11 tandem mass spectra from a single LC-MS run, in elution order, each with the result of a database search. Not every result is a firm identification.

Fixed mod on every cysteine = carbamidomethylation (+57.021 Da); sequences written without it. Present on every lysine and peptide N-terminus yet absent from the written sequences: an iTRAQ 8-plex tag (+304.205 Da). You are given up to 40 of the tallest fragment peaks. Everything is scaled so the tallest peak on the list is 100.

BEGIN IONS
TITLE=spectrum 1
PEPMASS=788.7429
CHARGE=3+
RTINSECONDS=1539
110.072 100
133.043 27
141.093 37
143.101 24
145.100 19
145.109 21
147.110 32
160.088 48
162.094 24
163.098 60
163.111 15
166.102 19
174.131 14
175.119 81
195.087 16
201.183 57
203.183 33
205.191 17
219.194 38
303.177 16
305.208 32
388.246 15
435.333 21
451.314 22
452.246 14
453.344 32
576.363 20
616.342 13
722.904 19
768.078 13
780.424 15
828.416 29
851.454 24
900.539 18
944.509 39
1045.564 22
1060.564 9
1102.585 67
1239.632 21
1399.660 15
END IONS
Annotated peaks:
* 175.119 = y1 +R
* 944.509 = y10
* 1045.564 = y11 +T
* 1102.585 = y12 +G
* 1239.632 = y13 +H
* 1399.660 = y14 +C
* 576.363 = b3 +TLG
* 780.424 = b5 +M[+15.9949]G
* 851.454 = b6 +A
* 900.539 = b7-CH4SO
* 110.072 = imm(H)
* 133.043 = imm(C(cam))
Proposed peptide: TLGM[+15.9949]GAICHGTGGGTAIAIER with an M+1 precursor
Reliability: 90%

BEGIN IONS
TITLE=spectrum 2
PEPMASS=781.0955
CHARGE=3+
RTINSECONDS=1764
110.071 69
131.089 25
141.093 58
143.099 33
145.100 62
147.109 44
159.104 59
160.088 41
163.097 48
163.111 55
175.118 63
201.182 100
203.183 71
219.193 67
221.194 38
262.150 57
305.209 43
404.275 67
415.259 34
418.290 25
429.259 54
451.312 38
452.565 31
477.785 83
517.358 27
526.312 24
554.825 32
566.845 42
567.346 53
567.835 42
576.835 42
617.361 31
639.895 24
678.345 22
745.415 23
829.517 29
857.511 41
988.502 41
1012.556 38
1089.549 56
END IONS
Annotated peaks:
* 175.118 = y1 +R
* 262.150 = y2 +S
* 617.361 = y5 +LLE
* 745.415 = y6 +Q
* 988.502 = y9 +GGQ[+0.9840]
* 1089.549 = y10 +T
* 418.290 = b1 +L
* 857.511 = b5
* 429.259 = b5(2+)
* 477.785 = b6(2+) +P
* 526.312 = b7(2+) +P
* 576.835 = b8(2+) +T
* 567.835 = b8-H2O(2+)
* 829.517 = a5
* 305.209 = cleaved tag
Proposed peptide: LRPGEPPTVTGGQ[+0.9840]QLLESR with an M+1 precursor
Reliability: 80%
Runners-up: LRPGEPPTVTGGQQ[+0.9840]LLESR with an M+1 precursor 5%

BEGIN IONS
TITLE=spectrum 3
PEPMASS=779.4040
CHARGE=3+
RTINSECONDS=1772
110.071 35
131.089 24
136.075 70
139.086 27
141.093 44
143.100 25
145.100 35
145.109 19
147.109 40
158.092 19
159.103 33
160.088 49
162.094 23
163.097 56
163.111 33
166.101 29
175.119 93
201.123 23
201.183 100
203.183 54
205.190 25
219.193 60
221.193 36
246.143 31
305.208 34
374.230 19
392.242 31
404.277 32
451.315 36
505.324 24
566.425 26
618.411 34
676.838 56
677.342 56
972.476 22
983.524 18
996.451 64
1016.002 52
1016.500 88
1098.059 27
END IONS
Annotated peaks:
* 175.119 = y1 +R
* 996.451 = y9
* 676.838 = y12(2+) +VTR
* 972.476 = y17(2+)
* 392.242 = b1 +S
* 505.324 = b2 +L
* 618.411 = b3 +L
* 983.524 = b6 +YSD
* 158.092 = y1-NH3
* 136.075 = imm(Y)
* 305.208 = cleaved tag
* 677.342 = y12(2+) isotope
Proposed peptide: SLLYSDVTRPGGNMYTTR with an M+1 precursor
Reliability: 90%

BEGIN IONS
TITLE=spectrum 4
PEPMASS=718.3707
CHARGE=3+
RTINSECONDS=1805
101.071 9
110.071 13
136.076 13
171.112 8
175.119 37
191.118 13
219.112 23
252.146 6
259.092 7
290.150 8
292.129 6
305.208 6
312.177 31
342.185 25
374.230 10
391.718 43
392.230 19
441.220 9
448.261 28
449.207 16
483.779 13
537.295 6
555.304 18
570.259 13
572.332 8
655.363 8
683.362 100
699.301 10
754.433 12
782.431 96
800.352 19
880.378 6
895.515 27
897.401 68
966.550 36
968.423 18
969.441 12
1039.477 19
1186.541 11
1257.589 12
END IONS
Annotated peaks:
* 175.119 = y1 +R
* 312.177 = y2 +H
* 441.220 = y3 +E
* 570.259 = y4 +E
* 699.301 = y5 +E
* 800.352 = y6 +T
* 897.401 = y7 +P
* 449.207 = y7(2+)
* 1039.477 = y9 +AA
* 1186.541 = y10 +F
* 1257.589 = y11 +A
* 555.304 = b2 +SY
* 683.362 = b3 +Q
* 782.431 = b4 +V
* 895.515 = b5 +I
* 966.550 = b6 +A
* 880.378 = y7-NH3
* 537.295 = b2-H2O
* 655.363 = a3
* 754.433 = a4
* 191.118 = internal-AF-CO
* 219.112 = internal-AF
* 259.092 = internal-EE
* 290.150 = internal-AFA
* 292.129 = internal-YQ
* 101.071 = imm(Q)
* 110.071 = imm(H)
* 136.076 = imm(Y)
Proposed peptide: SYQVIAFAAPTEEEHR with an M+1 precursor
Reliability: 99%

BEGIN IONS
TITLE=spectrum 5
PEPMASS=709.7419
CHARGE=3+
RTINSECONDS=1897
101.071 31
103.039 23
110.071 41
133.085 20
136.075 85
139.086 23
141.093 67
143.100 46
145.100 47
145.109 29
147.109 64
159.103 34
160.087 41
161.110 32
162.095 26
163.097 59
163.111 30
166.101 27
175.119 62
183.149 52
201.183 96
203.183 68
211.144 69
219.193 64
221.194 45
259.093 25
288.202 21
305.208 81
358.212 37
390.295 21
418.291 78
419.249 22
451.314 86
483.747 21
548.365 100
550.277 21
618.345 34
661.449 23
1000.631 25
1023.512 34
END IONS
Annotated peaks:
* 451.314 = y1 +K
* 548.365 = y2 +P
* 618.345 = b3 +GQQ
* 1023.512 = b7
* 101.071 = imm(Q)
* 136.075 = imm(Y)
Proposed peptide: GQQYQGGVPLFVPK with an M+1 precursor
Reliability: 40%

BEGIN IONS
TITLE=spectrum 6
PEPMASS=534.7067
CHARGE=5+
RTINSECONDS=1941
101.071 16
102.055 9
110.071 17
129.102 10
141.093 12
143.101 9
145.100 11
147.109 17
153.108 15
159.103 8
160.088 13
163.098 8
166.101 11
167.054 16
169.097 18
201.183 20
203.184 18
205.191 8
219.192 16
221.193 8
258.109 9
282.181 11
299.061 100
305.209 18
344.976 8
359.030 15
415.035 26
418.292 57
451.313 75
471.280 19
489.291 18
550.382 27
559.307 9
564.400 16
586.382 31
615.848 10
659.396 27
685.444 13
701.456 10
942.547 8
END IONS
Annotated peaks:
* 451.313 = y1 +K
* 564.400 = y2 +I
* 701.456 = y3 +H
* 559.307 = y7(2+)
* 615.848 = y8(2+) +I
* 489.291 = b2 +PS
* 659.396 = b4 +LG
* 471.280 = b2-H2O
* 282.181 = internal-PAL
* 102.055 = imm(E)
* 110.071 = imm(H)
* 305.209 = cleaved tag
Proposed peptide: PSLGVGAGNTPALIDETAHIK
Reliability: 90%

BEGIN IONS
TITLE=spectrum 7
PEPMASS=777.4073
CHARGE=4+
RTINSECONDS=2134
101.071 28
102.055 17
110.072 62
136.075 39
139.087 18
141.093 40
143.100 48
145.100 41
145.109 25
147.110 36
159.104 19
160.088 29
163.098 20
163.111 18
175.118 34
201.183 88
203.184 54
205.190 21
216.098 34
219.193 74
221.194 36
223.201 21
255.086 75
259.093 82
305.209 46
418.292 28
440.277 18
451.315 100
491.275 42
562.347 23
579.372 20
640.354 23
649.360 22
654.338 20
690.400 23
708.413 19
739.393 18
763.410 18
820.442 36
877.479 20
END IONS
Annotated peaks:
* 451.315 = y1 +K
* 579.372 = y2 +Q
* 708.413 = y3 +E
* 649.360 = b8(2+)
* 763.410 = b10(2+) +VE
* 820.442 = b11(2+) +N
* 562.347 = y2-NH3
* 690.400 = y3-H2O
* 640.354 = b8-H2O(2+)
* 101.071 = imm(Q)
* 102.055 = imm(E)
* 110.072 = imm(H)
* 305.209 = cleaved tag
Proposed peptide: WLLVQEHSVENLDGSGLSQ[+0.9840]EQK with an M+1 precursor
Reliability: 25%
Runners-up: WLLVQEHSVEN[+0.9840]LDGSGLSQ[+0.9840]EQK 25%; WLLVQEHSVEN[+0.9840]LDGSGLSQEQK with an M+1 precursor 20%

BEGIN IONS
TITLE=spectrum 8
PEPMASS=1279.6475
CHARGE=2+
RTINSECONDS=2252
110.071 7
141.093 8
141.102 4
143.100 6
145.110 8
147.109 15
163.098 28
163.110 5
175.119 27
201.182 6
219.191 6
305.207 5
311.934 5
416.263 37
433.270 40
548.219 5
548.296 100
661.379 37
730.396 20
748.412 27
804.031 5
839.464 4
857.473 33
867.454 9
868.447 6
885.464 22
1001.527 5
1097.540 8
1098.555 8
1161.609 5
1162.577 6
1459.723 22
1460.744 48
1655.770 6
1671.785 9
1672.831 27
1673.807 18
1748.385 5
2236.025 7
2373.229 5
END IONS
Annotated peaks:
* 175.119 = y1 +R
* 416.263 = y3 +QI
* 1459.723 = y12
* 1671.785 = y14 +PN[+0.9840]
* 433.270 = b1 +Q
* 548.296 = b2 +D
* 661.379 = b3 +I
* 748.412 = b4 +S
* 885.464 = b5 +H
* 1097.540 = b7 +PN[+0.9840]
* 730.396 = b4-H2O
* 867.454 = b5-H2O
* 868.447 = b5-NH3
* 857.473 = a5
* 110.071 = imm(H)
Proposed peptide: QDISHPN[+0.9840]GLELWLCGDQIR with an M+2 precursor
Reliability: 90%

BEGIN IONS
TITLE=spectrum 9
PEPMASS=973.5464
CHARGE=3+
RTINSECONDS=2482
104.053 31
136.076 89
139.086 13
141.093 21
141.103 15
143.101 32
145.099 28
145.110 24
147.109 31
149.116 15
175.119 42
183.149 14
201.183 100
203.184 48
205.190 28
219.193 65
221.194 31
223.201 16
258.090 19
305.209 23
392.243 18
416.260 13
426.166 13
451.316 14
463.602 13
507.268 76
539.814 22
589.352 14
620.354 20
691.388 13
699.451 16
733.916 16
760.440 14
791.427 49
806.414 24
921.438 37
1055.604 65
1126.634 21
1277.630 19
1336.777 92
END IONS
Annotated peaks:
* 175.119 = y1 +R
* 416.260 = y3 +LQ
* 699.451 = y6 +GLI
* 1055.604 = y9 +PCV
* 1126.634 = y10 +A
* 1336.777 = y12 +PL
* 392.243 = b1 +S
* 507.268 = b2 +D
* 620.354 = b3 +I
* 691.388 = b4 +A
* 806.414 = b5 +D
* 921.438 = b6 +D
* 733.916 = b8(2+) +LK
* 791.427 = b9(2+) +D
* 258.090 = internal-PC
* 305.209 = cleaved tag
Proposed peptide: SDIADDLKDPLAPCVGLILQR with an M+1 precursor
Reliability: 99%

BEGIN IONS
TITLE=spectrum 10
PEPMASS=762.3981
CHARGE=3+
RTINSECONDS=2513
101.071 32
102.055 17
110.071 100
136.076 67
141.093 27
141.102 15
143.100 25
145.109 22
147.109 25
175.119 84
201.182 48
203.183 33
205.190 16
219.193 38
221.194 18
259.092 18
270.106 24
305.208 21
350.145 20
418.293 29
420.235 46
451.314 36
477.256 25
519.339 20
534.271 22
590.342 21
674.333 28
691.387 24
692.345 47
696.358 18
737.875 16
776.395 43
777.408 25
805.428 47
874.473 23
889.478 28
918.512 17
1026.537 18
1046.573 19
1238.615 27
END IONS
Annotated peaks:
* 175.119 = y1 +R
* 776.395 = y6
* 889.478 = y7 +L
* 1026.537 = y8 +H
* 1238.615 = y10 +PD
* 692.345 = b4
* 805.428 = b5 +L
* 918.512 = b6 +L
* 1046.573 = b7 +Q
* 674.333 = b4-H2O
* 350.145 = internal-PDH
* 101.071 = imm(Q)
* 102.055 = imm(E)
* 110.071 = imm(H)
Proposed peptide: NDGTLLQPDHLVEMLER with an M+1 precursor
Reliability: 98%

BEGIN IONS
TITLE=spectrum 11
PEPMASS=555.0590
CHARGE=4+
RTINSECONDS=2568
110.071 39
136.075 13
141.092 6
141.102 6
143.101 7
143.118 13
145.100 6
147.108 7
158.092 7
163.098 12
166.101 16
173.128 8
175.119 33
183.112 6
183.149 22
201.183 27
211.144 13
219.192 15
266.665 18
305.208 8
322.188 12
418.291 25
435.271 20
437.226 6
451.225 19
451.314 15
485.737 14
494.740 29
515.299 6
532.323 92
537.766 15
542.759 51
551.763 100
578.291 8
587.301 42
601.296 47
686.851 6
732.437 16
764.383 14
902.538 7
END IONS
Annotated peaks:
* 175.119 = y1 +R
* 322.188 = y2 +F
* 435.271 = y3 +L
* 532.323 = y4 +P
* 266.665 = y4(2+)
* 732.437 = y6 +SL
* 902.538 = y8 +GL
* 418.291 = b1 +L
* 764.383 = b4 +EGC
* 451.225 = b5(2+) +H
* 494.740 = b6(2+) +S
* 551.763 = b7(2+) +N
* 601.296 = b8(2+) +V
* 158.092 = y1-NH3
* 515.299 = y4-NH3
* 485.737 = b6-H2O(2+)
* 542.759 = b7-H2O(2+)
* 183.149 = internal-LP-CO
* 211.144 = internal-LP
* 110.071 = imm(H)
* 305.208 = cleaved tag
Proposed peptide: LEGCHSNVIGLSLPLFR with an M+1 precursor
Reliability: 99%

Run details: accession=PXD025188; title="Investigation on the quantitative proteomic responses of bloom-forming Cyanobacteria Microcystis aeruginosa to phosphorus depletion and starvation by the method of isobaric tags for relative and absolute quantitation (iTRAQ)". The sample material stems from Microcystis aeruginosa. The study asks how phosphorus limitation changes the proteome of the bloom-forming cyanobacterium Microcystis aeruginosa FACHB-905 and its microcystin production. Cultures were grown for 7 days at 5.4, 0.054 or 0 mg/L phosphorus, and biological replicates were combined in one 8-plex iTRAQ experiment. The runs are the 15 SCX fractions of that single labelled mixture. Experimental condition: strain: FACHB-905; material: cells; medium: BG-11 with varied phosphorus; time: 7 days; mixed conditions: phosphorus 5.4 mg/L (2 replicates), 0.054 mg/L (3 replicates), 0 mg/L (3 replicates); fraction: SCX fraction 10. Protease: trypsin. MS/MS on Q Exactive HF, fragmentation by HCD.